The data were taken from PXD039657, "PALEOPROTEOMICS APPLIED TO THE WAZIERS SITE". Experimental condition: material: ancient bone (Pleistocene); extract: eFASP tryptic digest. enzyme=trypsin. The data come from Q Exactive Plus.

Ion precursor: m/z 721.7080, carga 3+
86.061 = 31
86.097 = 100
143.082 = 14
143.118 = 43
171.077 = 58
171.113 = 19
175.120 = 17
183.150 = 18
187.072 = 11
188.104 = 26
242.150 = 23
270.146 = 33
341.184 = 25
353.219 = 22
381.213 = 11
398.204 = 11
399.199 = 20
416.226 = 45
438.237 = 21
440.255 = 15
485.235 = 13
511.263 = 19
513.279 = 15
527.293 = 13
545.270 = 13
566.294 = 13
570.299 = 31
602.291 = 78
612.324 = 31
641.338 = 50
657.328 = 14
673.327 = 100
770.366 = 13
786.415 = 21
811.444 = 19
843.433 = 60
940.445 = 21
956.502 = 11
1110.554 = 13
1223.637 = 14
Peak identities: no ion series assigned
Putative peptide: no peptide assigned
Observed mass: 2162.102 Da